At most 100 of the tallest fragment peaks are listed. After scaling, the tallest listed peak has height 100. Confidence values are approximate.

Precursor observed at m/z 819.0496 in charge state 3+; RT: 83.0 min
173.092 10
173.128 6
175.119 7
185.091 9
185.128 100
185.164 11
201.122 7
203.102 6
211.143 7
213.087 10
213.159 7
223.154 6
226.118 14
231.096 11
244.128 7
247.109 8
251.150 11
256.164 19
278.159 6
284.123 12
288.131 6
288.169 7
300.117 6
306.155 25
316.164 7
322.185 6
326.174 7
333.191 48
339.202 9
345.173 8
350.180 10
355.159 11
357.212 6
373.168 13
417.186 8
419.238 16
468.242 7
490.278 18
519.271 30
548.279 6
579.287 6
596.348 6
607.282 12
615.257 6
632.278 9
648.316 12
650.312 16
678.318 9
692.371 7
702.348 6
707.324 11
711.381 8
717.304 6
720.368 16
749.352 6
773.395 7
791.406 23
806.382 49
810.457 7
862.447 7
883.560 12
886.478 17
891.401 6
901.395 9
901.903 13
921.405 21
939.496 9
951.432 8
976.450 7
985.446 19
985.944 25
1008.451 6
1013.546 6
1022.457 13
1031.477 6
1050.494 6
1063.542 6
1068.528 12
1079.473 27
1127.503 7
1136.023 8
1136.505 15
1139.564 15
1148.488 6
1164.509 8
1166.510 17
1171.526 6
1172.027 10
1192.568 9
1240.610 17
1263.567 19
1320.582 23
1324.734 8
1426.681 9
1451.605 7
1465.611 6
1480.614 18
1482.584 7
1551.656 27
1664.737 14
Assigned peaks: 333.19 y2 +WK, 519.27 y3 +W, 648.32 y4 +E, 749.35 y5 +T, 806.38 y6 +G, 921.41 y7 +D, 1022.46 y8 +T, 1079.47 y9 +G, 1166.51 y10 +S, 1263.57 y11 +P, 632.28 y11++, 1320.58 y12 +G, 1480.61 y13 +C(+57.02), 1551.66 y14 +A, 1664.74 y15 +L, 901.40 y16++ +H, 985.45 y18++ +PA, 1136.02 y21++ +ATE, 1171.53 y22++ +A, 185.13 b2 +IA, 256.16 b3 +A, 357.21 b4 +T, 791.41 b8, 1192.57 b12, 316.16 y2-NH3, 1148.49 y10-H2O, 976.45 y18-H2O++, 1127.50 y21-NH3++, 339.20 b4-H2O, 468.24 b5-H2O, 773.40 b8-H2O, 886.48 b9-H2O, 173.09 AT internal, 185.09 PS internal, 203.10 TE-CO internal, 213.09 TE-H2O internal, 223.15 HL-CO internal, 226.12 AAT-H2O internal, 231.10 TE internal, 244.13 AAT internal, 251.15 HL internal, 306.16 PAH internal, 322.19 AHL internal, 345.17 WW-CO internal, 373.17 WW internal, 419.24 PAHL internal, 490.28 PAHLA internal, 901.90 y16++ 13C, 985.94 y18++ 13C, 1172.03 y22++ 13C
Peptide call: IAATEPAHLAC(+57.02)GPSGTDGTEWWK
Probability correct: 0.99
Other contenders: nothing close
Calculated mass: 2454.1274 Da
Cleavages seen: 20 of 22
Precursor neutral mass: 2454.127 Da

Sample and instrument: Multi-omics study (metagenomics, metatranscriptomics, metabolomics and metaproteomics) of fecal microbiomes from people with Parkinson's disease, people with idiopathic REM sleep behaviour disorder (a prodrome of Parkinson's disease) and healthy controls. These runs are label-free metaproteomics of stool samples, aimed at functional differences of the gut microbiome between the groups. Experimental condition: organism: human gut metagenome; material: feces. Proteins were digested with trypsin. Data were collected on Q Exactive HF.